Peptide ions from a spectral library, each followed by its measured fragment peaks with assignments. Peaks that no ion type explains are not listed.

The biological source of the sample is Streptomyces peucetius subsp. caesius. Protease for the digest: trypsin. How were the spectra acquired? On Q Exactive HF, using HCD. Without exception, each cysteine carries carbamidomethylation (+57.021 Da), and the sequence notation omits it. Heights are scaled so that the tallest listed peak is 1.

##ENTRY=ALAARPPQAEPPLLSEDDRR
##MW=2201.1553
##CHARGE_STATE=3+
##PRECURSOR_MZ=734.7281
# m/z,norm. int.,annotation
157.134,0.30,a2
166.114,0.66,y2++
175.120,0.44,y1
185.129,0.25,b2
211.143,0.06,int. PL
223.627,0.27,y3++
226.118,0.07,int. PQ
256.167,0.08,b3
331.220,0.28,y2
403.238,0.09,b8++
483.302,0.26,b5
523.249,0.11,int. PPQAE
550.795,0.10,y9++
590.315,0.16,y10-H2O++
590.807,0.27,y10-NH3++
599.314,0.67,y10++
759.351,0.06,y6-H2O
848.514,0.07,a9
851.929,0.07,y15-NH3++
860.434,0.11,y15++
876.503,0.10,b9
977.555,0.29,a10
1005.545,1.00,b10
1871.951,0.21,b18
END
Certainty: 0.99

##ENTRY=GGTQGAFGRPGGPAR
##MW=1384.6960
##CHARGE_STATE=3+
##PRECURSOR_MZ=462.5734
# m/z,norm. int.,annotation
101.071,0.11,imm. Q
120.081,0.30,imm. F
141.066,0.07,int. GT-H2O
158.092,0.08,y1-NH3
159.077,0.08,int. GT
175.119,0.26,y1
198.088,0.13,b3-H2O
212.104,0.07,int. PGG
326.144,0.06,b4-H2O
384.216,0.15,y8++
457.752,0.15,y9++
493.269,0.15,y10++
521.781,1.00,y11++
554.303,0.36,y6
577.295,0.20,y12-NH3++
585.810,0.20,y12++
750.396,0.08,y8-NH3
END
Certainty: 0.99

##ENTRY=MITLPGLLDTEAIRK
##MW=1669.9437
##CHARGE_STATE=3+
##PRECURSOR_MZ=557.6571
# m/z,norm. int.,annotation
127.087,0.05,int. PG-CO
129.103,0.13,y1-H2O
155.082,0.41,int. PG
187.144,0.29,int. IT-CO
197.129,0.07,int. IT-H2O
215.139,0.09,int. IT
217.137,1.00,a2
245.131,0.19,b2
268.166,0.43,int. LPG
303.214,0.06,y2
328.170,0.15,b3-H2O
346.181,0.12,b3
381.250,0.07,int. LPGL
416.300,0.05,y3
441.253,0.05,b4-H2O
487.333,0.14,y4
496.278,0.11,int. PGLLD
529.818,0.04,y9++
549.812,0.06,y10-NH3++
597.846,0.04,y11-H2O++
598.344,0.07,y11-NH3++
606.852,0.55,y11++
616.380,0.08,y5
717.425,0.26,y6
814.437,0.04,y7-H2O
832.453,0.44,y7
945.538,0.26,y8
1058.622,0.07,y9
1115.647,0.15,y10
1212.696,0.22,y11
END
Certainty: 0.99

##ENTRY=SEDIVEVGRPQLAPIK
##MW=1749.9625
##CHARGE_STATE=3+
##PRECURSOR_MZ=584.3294
# m/z,norm. int.,annotation
129.102,0.32,y1-H2O
130.086,0.31,y1-NH3
147.113,0.41,y1
183.149,0.32,int. PI-CO
185.165,0.07,int. IV-CO
189.087,0.78,a2
199.072,0.06,b2-H2O
201.124,0.50,int. DI-CO
211.144,0.16,int. PI
213.161,0.06,int. IV
217.082,0.64,b2
226.119,0.09,int. PQ
229.119,0.36,int. DI
245.078,0.10,int. ED
260.197,0.09,y2
314.099,0.09,b3-H2O
328.187,0.08,int. DIV
332.109,1.00,b3
357.250,0.55,y3
410.241,0.06,int. PQLA
417.196,0.16,a4
428.287,0.12,y4
445.193,0.08,b4
490.306,0.10,y9++
539.839,0.21,y10++
604.362,0.29,y11++
653.897,0.49,y12++
710.437,0.09,y13++
767.950,0.19,y14++
979.602,0.12,y9
1078.666,0.09,y10
1207.711,0.07,y11
END
Certainty: 0.99